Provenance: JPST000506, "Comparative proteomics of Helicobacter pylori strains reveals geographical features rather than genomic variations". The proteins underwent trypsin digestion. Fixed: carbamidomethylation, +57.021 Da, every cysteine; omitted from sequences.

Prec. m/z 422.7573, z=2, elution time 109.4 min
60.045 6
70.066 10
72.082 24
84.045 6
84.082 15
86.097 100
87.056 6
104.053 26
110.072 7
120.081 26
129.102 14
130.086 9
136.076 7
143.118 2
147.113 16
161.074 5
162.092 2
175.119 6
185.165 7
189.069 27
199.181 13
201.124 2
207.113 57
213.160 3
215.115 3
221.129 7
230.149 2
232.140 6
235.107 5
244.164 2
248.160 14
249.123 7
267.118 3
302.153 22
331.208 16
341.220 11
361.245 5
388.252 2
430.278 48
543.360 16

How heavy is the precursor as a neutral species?
M = (m/z − 1.00728) × 2 = 843.500 Da.

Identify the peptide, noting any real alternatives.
{"MGLIVVGR": "confident"}

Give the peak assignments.
72.082 [immonium V]; 86.097 [immonium L/I]; 104.053 [immonium M]; 161.074 [a2]; 175.119 [y1]; 185.165 [int. IV-CO]; 189.069 [b2]; 213.160 [int. IV]; 215.115 [y2-NH3]; 232.140 [y2]; 302.153 [b3]; 331.208 [y3]; 430.278 [y4]; 543.360 [y5]

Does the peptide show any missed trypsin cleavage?
No, none.